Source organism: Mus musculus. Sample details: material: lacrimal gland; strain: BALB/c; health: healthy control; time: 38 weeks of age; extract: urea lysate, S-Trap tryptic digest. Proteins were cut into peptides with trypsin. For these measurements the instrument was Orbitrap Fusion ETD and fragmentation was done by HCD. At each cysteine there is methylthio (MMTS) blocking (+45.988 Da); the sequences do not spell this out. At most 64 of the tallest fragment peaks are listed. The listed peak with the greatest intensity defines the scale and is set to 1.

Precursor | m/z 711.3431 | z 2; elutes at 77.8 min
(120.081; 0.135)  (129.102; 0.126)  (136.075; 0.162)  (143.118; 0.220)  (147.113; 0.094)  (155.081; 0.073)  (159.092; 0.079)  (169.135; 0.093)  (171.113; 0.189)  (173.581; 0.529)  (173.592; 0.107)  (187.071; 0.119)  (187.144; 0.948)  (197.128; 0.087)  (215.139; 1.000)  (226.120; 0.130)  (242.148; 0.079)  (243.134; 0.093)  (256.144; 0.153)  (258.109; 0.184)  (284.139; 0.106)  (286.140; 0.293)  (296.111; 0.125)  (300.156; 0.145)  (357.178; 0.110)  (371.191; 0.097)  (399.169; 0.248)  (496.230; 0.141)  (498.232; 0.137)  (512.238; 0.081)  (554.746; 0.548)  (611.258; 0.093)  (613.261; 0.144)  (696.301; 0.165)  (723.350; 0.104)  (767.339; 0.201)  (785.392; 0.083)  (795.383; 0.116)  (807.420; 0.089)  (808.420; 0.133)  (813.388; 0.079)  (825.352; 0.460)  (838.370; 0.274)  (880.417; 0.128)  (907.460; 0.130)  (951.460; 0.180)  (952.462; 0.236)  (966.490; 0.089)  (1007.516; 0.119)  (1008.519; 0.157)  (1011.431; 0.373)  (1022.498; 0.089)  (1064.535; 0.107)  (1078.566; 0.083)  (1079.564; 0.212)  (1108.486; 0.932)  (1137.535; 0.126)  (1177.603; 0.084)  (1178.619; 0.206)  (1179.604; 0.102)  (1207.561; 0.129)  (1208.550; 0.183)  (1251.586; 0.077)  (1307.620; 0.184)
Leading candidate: TIVPWDVDTVCK, probability 99%
Mods: only the fixed ones
Theoretical neutral mass: 1420.6731 Da
Explained intensity: 46%
Backbone bonds with an ion: 8 of 11
Organism: Mus musculus
Ions assigned:
129.102	y1-H2O
147.113	y1
159.092	Imm-W
187.144	a2
197.128	b2-H2O
215.139	b2
256.144	internal-PW-CO
284.139	internal-PW
296.111	y2
399.169	internal-PWD
496.230	y4
554.746	y9^2
611.258	y5
613.261	internal-PWDVD
825.352	y7
1011.431	y8
1108.486	y9
1207.561	y10
Another precursor seems to contribute: VADALASAAGHLDDLPGALSALSDLHAHK (4+), giving b2 171.113, b3 286.140, b4 357.178, y10 1078.566, b14 1307.620